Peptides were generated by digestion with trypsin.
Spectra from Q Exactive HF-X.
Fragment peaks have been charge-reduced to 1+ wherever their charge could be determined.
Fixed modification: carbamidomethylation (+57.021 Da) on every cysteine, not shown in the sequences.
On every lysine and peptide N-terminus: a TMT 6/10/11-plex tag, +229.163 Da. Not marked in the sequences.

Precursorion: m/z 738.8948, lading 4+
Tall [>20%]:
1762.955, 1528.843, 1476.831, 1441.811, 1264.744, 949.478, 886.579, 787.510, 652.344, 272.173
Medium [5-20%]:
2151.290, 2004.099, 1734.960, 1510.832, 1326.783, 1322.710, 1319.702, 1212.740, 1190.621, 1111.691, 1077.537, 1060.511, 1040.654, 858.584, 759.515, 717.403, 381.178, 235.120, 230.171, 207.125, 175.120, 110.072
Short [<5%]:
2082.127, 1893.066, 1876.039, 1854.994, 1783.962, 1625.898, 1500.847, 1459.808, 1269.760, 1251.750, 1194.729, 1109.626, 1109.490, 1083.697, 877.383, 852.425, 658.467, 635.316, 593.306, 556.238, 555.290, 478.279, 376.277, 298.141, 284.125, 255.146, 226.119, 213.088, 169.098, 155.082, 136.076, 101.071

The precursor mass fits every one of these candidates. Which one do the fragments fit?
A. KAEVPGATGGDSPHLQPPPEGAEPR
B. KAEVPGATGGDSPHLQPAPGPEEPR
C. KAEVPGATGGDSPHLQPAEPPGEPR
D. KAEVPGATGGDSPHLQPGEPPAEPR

C; KAEVPGATGGDSPHLQPAEPPGEPR. Matched b and y fragment ions: 20 for A, 20 for B, 22 for C and 20 for D.

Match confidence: confident, 99%
Ion assignments: immonium Q = 101.071, immonium H = 110.072, internal PG = 155.082, internal PA = 169.098, y1 = 175.120, internal PH-CO = 207.125, internal QP = 226.119, tag ion = 230.171, internal PH = 235.120, y2-NH3 = 255.146, y2 = 272.173, internal PGE = 284.125, internal PAE = 298.141, internal EPPG = 381.178, y5 = 555.290, y6-NH3 = 635.316, y6 = 652.344, b2 = 658.467, a3 = 759.515, b3 = 787.510, y8 = 852.425, a4 = 858.584, b4 = 886.579, y9 = 949.478, b6 = 1040.654, y10-NH3 = 1060.511, y10 = 1077.537, a7 = 1083.697, b7 = 1111.691, y11 = 1190.621, b8-H2O = 1194.729, b8 = 1212.740, b9-H2O = 1251.750, b9 = 1269.760, b10 = 1326.783, b11 = 1441.811, a12 = 1500.847, b12-H2O = 1510.832, b12 = 1528.843, b13 = 1625.898, a14 = 1734.960, b14 = 1762.955, b15 = 1876.039, b16 = 2004.099